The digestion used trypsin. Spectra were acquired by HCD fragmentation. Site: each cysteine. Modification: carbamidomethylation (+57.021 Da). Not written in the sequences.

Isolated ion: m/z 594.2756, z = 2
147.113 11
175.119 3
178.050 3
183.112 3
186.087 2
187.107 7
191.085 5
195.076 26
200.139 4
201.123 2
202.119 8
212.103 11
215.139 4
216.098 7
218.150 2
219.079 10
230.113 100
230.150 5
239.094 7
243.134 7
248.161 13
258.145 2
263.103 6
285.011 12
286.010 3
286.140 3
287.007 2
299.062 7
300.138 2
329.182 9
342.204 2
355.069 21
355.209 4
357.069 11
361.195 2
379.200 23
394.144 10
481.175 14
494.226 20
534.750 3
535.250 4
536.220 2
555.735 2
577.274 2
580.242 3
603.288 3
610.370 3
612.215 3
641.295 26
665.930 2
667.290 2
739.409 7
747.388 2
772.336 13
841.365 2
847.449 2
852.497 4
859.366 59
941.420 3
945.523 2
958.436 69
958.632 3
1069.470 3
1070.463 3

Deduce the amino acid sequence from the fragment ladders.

The precursor's neutral mass is 1186.537 Da, given m/z 594.2756 and charge 2+.

We read the y series from the C-terminus, starting from water plus a proton (19.018):
y1 147.113: +128.095 = K
y2 248.161: +101.048 = T
y3 379.200: +131.039 = M
y4 494.226: +115.026 = D
y5 641.295: +147.069 = F
y6 772.336: +131.041 = M
y7 859.366: +87.030 = S
y8 958.436: +99.070 = V
From the final y ion to the full peptide (MH+): 229.11 = a gap, perhaps Q + T

b ladder, starting at 1.007 for a proton, read from the N-terminus:
b2 230.113: +229.106 = a gap, perhaps Q + T
b3 329.182: +99.069 = V

The steps fix <gap 229.106>VSMFDMTK, where a mass stands for residues that they leave open.

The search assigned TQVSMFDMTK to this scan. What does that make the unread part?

The gap of 229.106 is TQ, calculated 229.106.
Total: 1186.536 Da calculated, 1186.537 Da from the precursor.

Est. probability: 99%
Peak annotations: 147.113 is y1; 248.161 is y2; 379.200 is y3; 494.226 is y4; 641.295 is y5; 772.336 is y6; 859.366 is y7; 958.436 is y8; 230.113 is b2; 329.182 is b3; 230.150 is y2-18; 841.365 is y7-18; 1069.470 is y9-17; 534.750 is y9-18^2; 212.103 is b2-18; 202.119 is a2; 187.107 is VS internal; 191.085 is SM-28 internal; 219.079 is SM internal; 263.103 is FD internal; 394.144 is MFD internal; 481.175 is SMFD internal; 535.250 is y9-18^2 isotope